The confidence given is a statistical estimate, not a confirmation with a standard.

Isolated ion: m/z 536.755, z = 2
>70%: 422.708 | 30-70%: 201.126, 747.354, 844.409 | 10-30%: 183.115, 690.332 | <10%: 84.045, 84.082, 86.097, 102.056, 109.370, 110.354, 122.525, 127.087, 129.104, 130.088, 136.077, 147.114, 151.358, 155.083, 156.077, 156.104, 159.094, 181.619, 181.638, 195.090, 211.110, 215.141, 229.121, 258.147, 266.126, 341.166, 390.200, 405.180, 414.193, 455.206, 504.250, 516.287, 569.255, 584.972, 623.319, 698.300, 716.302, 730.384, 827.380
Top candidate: EVPGWNNEK
Probability correct: 99%
Close rivals: none close
Mods: none
Theoretical neutral mass: 1071.4985 Da
Share of listed intensity explained: 79%
Bonds covered: 5 of 8
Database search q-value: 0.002
Precursor neutral mass: 1071.495 Da
Specificity: one end was not made by the enzyme
Fragment ions:
- y1, 147.114
- y4, 504.250
- y5, 690.332
- y6, 747.354
- y7, 844.409
- y7 2+, 422.708
- b2, 229.121
- y1-H2O, 129.104
- y1-NH3, 130.088
- y2-H2O, 258.147
- y7-NH3, 827.380
- y7-NH3 2+, 414.193
- b2-H2O, 211.110
- a1, 102.056
- a2, 201.126
- int. PG-CO, 127.087
- int. PG, 155.083
- int. PGW, 341.166
- int. PGWNN, 569.255
- int. PGWNNE, 698.300
- immonium E-H2O, 84.045
- immonium K-NH3, 84.082
- immonium W, 159.094

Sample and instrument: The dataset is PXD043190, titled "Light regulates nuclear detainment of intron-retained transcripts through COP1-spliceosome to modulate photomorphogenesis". This sample is of Arabidopsis thaliana origin. Digestion: trypsin. Tandem mass spectra were obtained on Orbitrap Fusion by means of HCD fragmentation.